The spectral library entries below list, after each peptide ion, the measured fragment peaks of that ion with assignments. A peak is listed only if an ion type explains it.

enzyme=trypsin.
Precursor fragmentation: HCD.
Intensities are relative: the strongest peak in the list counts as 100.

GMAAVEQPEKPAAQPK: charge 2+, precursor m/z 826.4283
101.071	16	imm Q
102.055	10	imm E
104.053	15	imm M
129.102	20	y1-H2O
143.082	14	int. AA
147.113	10	y1
161.075	12	a2
189.070	17	b2
226.155	10	y2-H2O
244.166	53	y2
258.109	15	int. EQ
260.107	45	b3
303.149	11	a4
331.144	50	b4
354.214	14	y3-H2O
355.198	24	y3-NH3
368.193	14	int. PAAQ
402.217	10	a5
430.213	16	b5
538.299	8	y10-H2O²⁺
538.791	11	y10-NH3²⁺
559.256	9	b6
594.329	14	y6-NH3
611.352	49	y6
661.360	7	y12²⁺
687.316	7	b7
739.448	12	y7
965.542	100	y9
1076.573	21	y10-NH3
1093.600	10	y10
1204.638	7	y11-H2O
1222.644	38	y11
1321.713	15	y12
1408.692	10	b14
Confidence: very high

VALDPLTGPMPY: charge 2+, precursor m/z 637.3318
104.053	3	imm M
136.076	4	imm Y
143.118	8	a2
155.081	2	int. GP
157.134	2	int. AL-CO
171.113	11	b2
182.081	2	y1
183.149	4	int. PL-CO
185.128	1	int. AL
201.123	2	int. LD-CO
211.144	4	int. PL
229.118	1	int. LD
256.129	4	int. TGP
279.134	100	y2
284.197	2	b3
294.181	5	int. PLT-H2O
300.156	3	int. ALD
312.192	6	int. PLT
326.172	2	int. LDP
369.213	3	int. PLTG
387.169	2	int. TGPM
399.225	5	b4
410.174	1	y3
427.218	1	int. DPLT
466.267	3	int. PLTGP
468.281	1	a5
496.277	3	b5
564.250	1	y5
597.309	5	int. PLTGPM
609.364	2	b6
692.399	1	b7-H2O
710.409	3	b7
749.417	2	b8-H2O
767.430	9	b8
864.482	2	b9
875.436	2	y8
995.523	2	b10
Confidence: very high

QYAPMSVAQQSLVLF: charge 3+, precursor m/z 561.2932
101.071	18	a1
104.053	5	imm M
120.081	100	imm F
136.076	13	imm Y
166.086	87	y1
173.129	5	int. SL-CO
185.165	8	int. LV-CO
198.087	10	int. QS-H2O
200.103	13	int. AQ
201.123	7	int. SL
213.160	6	int. LV
216.098	7	int. QS
229.101	5	int. PM
257.125	12	int. QQ
264.134	10	a2
274.118	4	b2-H2O
275.103	6	b2-NH3
279.171	26	y2
292.129	13	b2
298.122	8	int. PMS-H2O
300.192	5	int. SLV
316.132	6	int. PMS
328.161	5	int. AQQ
329.183	4	int. QSL
345.156	8	b3-H2O
346.140	6	b3-NH3
363.167	29	b3
389.183	6	int. MSVA
415.198	9	int. PMSV
443.193	6	b4-NH3
486.239	4	int. PMSVA
574.234	4	b5-NH3
591.260	6	b5
614.299	4	int. PMSVAQ
660.282	15	b6-H2O
678.292	11	b6
759.350	14	b7-H2O
777.362	11	b7
830.387	11	b8-H2O
848.395	9	b8
958.447	5	b9-H2O
976.453	7	b9
1173.532	8	b11-H2O
Confidence: very high

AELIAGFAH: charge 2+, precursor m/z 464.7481
102.055	17	imm E
110.071	21	imm H
120.081	10	imm F
156.077	100	y1
157.134	2	int. IA-CO
173.092	63	a2
177.102	2	int. GF-CO
185.129	4	int. IA
199.181	26	int. LI-CO
201.087	92	b2
205.097	3	int. GF
209.103	6	y2-H2O
215.139	4	int. EL-CO
225.123	1	int. EL-H2O
227.114	41	y2
227.176	7	int. LI
242.150	3	int. IAG
243.134	2	int. EL
276.135	13	int. AGF
286.176	2	a3
296.161	1	b3-H2O
298.212	1	int. LIA
314.171	25	b3
347.172	9	int. AGFA
355.234	1	int. LIAG
374.183	8	y3
389.218	4	int. IAGF
399.260	2	a4
413.193	1	y4-H2O
427.255	1	b4
431.204	24	y4
456.236	4	precursor-NH3²⁺
502.241	56	y5
615.325	24	y6
728.409	11	y7
Confidence: very high